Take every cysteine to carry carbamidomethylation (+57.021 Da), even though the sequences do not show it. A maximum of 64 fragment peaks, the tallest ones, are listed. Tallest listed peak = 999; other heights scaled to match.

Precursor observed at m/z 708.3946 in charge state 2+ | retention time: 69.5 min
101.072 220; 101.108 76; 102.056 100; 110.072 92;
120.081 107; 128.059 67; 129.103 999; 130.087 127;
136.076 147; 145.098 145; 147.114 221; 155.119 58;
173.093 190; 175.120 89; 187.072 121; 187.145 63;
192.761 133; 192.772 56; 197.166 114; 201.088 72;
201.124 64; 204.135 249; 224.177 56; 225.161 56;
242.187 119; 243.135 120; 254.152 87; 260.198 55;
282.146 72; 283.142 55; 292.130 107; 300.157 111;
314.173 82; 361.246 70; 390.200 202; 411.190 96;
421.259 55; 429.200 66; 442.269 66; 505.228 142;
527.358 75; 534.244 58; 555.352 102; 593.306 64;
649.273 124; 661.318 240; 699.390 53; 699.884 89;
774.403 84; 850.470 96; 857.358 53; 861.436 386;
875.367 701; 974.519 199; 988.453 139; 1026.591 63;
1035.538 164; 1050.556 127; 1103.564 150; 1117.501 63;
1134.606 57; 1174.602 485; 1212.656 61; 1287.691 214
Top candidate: KLAEISLGVDGEGK
Reliability: confident, 99%
Elemental formula: C61H106N16O22
Protein match: Desmoglein-3 (DSG3, P32926)
Location: 855-868
Organism: Homo sapiens
Precursor neutral mass: 1414.775 Da
Order not shown by the fragments: G8-V9, G11-E12
Annotation:
147.114 y1
204.135 y2
390.200 y4
505.228 y5
661.318 y7
774.403 y8
861.436 y9
974.519 y10
1103.564 y11
1174.602 y12
1287.691 y13
242.187 b2
442.269 b4
555.352 b5
1026.591 b10
1212.656 b12
129.103 y1-H2O
130.087 y1-NH3
224.177 b2-H2O
225.161 b2-NH3
101.108 a1
527.358 a5
699.390 p-H2O²⁺
699.884 p-NH3²⁺
314.173 internal LAE
102.056 imm. E

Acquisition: Sample source (organism): Homo sapiens. Saliva proteomes were collected with cotton swabs from healthy donors at waking and after breakfast and tooth brushing. Single-run and basic reversed-phase fractionated measurements quantify human and bacterial proteins. The design supports comparing the waking state with the post-prandial state. Sample conditions: material: saliva; clinical group: healthy. Cleavage enzyme: trypsin. Acquired with HCD fragmentation.